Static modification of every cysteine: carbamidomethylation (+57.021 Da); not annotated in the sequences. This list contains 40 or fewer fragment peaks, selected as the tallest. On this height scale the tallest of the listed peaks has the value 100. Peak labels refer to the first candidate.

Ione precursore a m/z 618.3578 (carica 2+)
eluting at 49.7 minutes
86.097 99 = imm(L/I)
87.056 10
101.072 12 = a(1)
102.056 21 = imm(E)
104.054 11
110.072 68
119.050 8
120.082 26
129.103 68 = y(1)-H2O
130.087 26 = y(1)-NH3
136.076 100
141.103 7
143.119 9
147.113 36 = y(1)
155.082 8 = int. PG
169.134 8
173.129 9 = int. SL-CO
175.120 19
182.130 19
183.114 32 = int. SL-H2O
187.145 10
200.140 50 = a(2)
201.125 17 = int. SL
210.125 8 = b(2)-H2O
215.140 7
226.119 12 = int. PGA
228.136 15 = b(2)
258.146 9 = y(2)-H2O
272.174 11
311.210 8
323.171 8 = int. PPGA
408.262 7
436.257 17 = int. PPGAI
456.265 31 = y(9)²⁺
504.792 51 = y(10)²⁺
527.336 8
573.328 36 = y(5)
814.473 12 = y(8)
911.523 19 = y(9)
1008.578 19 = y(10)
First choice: QVPPGAIPSLEK (confidence 90%)
Mods: none
Elemental formula: C56H94N14O17
Bond coverage: 5 of 11
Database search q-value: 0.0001
Residues whose order the peaks leave open: Q1-V2, G5-I7, P8-E11

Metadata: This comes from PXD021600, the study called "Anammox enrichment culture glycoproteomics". The study's record names Candidatus Kuenenia stuttgartensis and Candidatus Brocadia sapporoensis. Sample details: material: enrichment culture biomass. Proteins were subjected to digestion with trypsin. Fragmentation by HCD; spectra measured on Q Exactive.